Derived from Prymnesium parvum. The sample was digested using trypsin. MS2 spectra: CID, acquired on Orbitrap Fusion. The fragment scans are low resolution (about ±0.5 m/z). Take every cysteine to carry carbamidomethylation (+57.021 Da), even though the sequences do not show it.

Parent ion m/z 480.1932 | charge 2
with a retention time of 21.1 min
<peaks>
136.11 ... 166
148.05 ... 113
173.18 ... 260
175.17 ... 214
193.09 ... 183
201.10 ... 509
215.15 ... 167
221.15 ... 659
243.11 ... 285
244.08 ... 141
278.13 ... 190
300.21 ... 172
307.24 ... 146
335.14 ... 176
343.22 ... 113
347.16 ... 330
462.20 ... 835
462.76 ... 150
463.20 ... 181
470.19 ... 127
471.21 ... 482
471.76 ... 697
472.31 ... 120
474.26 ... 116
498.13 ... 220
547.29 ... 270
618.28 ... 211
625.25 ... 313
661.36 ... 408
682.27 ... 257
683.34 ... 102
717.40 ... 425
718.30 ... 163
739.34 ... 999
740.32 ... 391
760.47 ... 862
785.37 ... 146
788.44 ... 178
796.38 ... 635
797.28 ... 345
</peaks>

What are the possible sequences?
YGGGYDGDR
Est. probability: 0.99

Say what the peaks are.
y1: 175.17
a2: 193.09
b2: 221.15
b3: 278.13
b4: 335.14
y3: 347.16
y4: 462.20
a5: 470.19
precursor-18^2: 471.21
b5: 498.13
y5: 625.25
y6: 682.27
y6+i: 683.34
y7: 739.34
y7+i: 740.32
b8: 785.37
y8: 796.38
y8+i: 797.28

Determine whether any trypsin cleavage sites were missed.
None present.

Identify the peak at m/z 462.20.
It is y4 at m/z 462.20: the last 4 residues (DGDR), charge 1+.

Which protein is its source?
C3H1-type domain-containing protein (AB1Y20_014171, A0AB34IGE0), residues 247 to 255.

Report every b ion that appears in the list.
b2, b3, b4, b5 and b8.